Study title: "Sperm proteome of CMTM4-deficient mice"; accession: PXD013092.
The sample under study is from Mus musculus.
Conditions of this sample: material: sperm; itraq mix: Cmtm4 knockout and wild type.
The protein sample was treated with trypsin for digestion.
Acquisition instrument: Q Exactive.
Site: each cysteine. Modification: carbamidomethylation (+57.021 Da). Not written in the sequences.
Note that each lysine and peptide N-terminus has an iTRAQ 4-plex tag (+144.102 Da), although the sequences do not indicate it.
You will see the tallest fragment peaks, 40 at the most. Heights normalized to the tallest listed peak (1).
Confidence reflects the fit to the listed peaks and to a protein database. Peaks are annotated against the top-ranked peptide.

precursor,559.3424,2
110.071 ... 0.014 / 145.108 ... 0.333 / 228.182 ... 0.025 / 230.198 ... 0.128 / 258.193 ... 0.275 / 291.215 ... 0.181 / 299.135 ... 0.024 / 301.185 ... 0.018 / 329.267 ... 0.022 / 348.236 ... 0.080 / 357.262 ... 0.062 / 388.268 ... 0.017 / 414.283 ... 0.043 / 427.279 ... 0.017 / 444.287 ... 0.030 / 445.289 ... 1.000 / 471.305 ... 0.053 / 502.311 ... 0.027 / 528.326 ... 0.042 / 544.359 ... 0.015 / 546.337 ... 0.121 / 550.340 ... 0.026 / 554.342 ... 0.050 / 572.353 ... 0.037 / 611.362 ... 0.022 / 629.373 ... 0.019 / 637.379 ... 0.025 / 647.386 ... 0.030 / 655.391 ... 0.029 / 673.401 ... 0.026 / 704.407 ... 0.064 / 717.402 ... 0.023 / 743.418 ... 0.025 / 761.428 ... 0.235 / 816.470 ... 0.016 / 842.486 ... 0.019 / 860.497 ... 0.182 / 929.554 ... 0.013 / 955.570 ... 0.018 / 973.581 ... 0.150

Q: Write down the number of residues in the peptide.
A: It contains 9 residues.

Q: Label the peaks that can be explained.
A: y1+ at 291.22, y2+ at 348.24, y3+ at 445.29, y4+ at 546.34, y5+ at 647.39, y6+ at 704.41, y7+ at 761.43, y8+ at 860.50, b1+ at 258.19, b2+ at 357.26, b3+ at 414.28, b4+ at 471.31, b5+ at 572.35, b6+ at 673.40, y3-H2O+ at 427.28, y4-H2O+ at 528.33, y5-H2O+ at 629.37, y7-H2O+ at 743.42, y8-H2O+ at 842.49, b5-H2O+ at 554.34, b6-H2O+ at 655.39, a1+ at 230.20, a2+ at 329.27, a5+ at 544.36, prec-H2O++ at 550.34, whole tag at 145.11

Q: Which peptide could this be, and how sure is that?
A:
  LVGGTTPGK (99%)

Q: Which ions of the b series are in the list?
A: b1, b2, b3, b4, b5 and b6.

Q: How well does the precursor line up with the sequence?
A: Calculated m/z: 559.3446; error: -3.9 ppm.

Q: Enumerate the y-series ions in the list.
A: y1, y2, y3, y4, y5, y6, y7 and y8.

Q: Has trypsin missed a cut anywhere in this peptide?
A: Missed cleavages: none.